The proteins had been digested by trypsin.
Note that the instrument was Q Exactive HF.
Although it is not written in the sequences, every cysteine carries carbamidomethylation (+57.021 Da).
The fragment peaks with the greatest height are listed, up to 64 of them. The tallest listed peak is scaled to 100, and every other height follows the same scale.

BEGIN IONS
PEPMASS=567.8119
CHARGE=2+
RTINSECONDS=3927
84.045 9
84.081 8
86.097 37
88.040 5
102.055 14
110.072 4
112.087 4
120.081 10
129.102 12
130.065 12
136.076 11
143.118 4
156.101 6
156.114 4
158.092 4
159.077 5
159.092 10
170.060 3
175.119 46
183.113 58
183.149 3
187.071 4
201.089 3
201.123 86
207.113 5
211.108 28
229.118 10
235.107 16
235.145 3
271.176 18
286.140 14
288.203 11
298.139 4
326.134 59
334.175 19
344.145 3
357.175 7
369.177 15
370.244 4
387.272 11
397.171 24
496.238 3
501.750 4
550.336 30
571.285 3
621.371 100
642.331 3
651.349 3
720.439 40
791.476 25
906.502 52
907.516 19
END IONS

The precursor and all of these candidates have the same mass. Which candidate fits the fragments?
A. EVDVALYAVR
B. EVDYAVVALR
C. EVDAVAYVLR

C (EVDAVAYVLR).

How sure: confident
Fragment annotation: 621.371 -> y5+, 201.123 -> a2+, 326.134 -> b3-H2O+, 906.502 -> y8+, 175.119 -> y1+, 720.439 -> y6+, 86.097 -> immonium L/I, 550.336 -> y4+, 211.108 -> b2-H2O+, 791.476 -> y7+, 397.171 -> b4-H2O+, 334.175 -> internal VAY, 271.176 -> y2-NH3+, 235.107 -> internal AY, 286.140 -> internal VDA, 102.055 -> a1+, 387.272 -> y3+, 288.203 -> y2+, 136.076 -> immonium Y, 229.118 -> b2+, 84.045 -> immonium E-H2O, 357.175 -> internal DAVA, 88.040 -> immonium D, 207.113 -> internal AY-CO, 159.077 -> internal DA-CO, 187.071 -> internal DA, 112.087 -> immonium R-NH3, 370.244 -> y3-NH3+, 158.092 -> y1-NH3+, 496.238 -> b5-H2O+, 344.145 -> b3+